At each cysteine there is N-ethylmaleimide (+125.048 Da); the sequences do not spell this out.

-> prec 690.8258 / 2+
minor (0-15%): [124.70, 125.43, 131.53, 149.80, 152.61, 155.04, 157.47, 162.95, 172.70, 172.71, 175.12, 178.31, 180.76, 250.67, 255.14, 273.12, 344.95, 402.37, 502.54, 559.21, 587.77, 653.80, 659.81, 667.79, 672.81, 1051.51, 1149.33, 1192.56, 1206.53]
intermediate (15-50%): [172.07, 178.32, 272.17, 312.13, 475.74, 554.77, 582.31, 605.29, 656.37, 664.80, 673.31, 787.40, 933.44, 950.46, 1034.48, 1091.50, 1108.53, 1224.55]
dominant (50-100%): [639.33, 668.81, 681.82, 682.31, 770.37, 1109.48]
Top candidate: GNTGTYMGGNRPR (99%)
Bonds covered: 8 of 12
Order not fixed by the main ion series: G1-N2, G8-R11
Peak annotations: 155.04 [b2-17], 172.07 [b2], 175.12 [y1], 255.14 [y2-17], 272.17 [y2], 273.12 [b3], 312.13 [b4-18], 475.74 [y8^2+], 554.77 [y10^2+], 582.31 [y5-17], 605.29 [y11^2+], 639.33 [y6-17], 653.80 [y12-17^2+], 656.37 [y6], 681.82 [parent-18^2+], 682.31 [parent-17^2+], 770.37 [y7-17], 787.40 [y7], 933.44 [y8-17], 950.46 [y8], 1034.48 [y9-17], 1051.51 [y9], 1091.50 [y10-17], 1108.53 [y10], 1109.48 [b11], 1192.56 [y11-17], 1206.53 [b12]

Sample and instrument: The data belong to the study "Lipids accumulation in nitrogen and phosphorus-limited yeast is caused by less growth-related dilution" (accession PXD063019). The study's record names Yarrowia lipolytica and Rhodotorula toruloides. Conditions of this sample: strain: IFO0880; material: cells; method: label-free data-dependent acquisition, Orbitrap Fusion Lumos. Enzymatic digestion was performed using trypsin. Fragmentation by HCD.